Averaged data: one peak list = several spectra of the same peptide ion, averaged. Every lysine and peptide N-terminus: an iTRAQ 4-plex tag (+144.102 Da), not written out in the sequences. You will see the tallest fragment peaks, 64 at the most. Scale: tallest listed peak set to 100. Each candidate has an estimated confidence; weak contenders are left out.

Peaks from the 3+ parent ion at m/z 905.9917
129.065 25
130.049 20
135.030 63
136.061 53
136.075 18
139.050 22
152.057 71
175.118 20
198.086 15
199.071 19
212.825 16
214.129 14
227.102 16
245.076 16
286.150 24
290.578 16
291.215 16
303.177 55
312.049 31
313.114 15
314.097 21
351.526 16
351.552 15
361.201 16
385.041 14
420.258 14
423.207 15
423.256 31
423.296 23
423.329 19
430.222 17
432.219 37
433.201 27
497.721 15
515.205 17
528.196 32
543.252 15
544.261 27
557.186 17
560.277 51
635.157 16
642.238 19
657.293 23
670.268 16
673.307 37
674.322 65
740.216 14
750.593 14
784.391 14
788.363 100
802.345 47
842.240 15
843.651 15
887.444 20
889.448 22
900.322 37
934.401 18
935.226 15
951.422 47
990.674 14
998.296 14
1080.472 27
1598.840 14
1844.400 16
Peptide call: S(ph)FS(ph)NEEINT(ph)DDEYNNQEQR
Certainty: 0.99
Not ruled out: none in contention
Modifications: phosphorylation on S1, phosphorylation on S3 and phosphorylation on T9
Order taken from the database: S1-N4, I7-D11
What each peak is: Imm-Y (136.075) | y(1) (175.118) | y(2)-NH3 (286.150) | y(2) (303.177) | b(2)-H3PO4 (361.201) | y(3) (432.219) | b(3)-H3PO4 (528.196) | y(4)-NH3 (543.252) | y(4) (560.277) | b(4)-H3PO4 (642.238) | y(5)-NH3 (657.293) | y(5) (674.322) | b(4) (740.216) | y(6) (788.363) | parent-NH3 3+ (900.322) | y(7)-NH3 (934.401) | y(7) (951.422) | b(6) (998.296) | y(8) (1080.472)

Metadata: The material is from Plasmodium falciparum. Fragmentation | HCD.